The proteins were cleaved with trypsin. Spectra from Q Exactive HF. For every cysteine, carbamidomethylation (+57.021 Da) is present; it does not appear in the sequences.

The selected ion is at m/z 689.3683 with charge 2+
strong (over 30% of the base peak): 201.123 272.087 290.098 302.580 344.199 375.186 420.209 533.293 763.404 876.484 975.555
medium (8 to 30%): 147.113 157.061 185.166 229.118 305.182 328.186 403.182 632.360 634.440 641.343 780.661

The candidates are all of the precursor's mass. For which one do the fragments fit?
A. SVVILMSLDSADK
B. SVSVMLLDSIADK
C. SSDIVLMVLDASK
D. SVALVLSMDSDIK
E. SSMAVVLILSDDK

C
The b and y ions that match come to 2 for A, 2 for B, 10 for C, 1 for D and 1 for E.

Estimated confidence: 99%
Fragment ions: 147.113 = y1, 157.061 = b2-H2O, 201.123 = int DI-CO, 229.118 = int DI, 272.087 = b3-H2O, 290.098 = b3, 305.182 = y3, 328.186 = int DIV, 344.199 = int VLM, 375.186 = a4, 403.182 = b4, 420.209 = y4, 533.293 = y5, 632.360 = y6, 763.404 = y7, 876.484 = y8, 975.555 = y9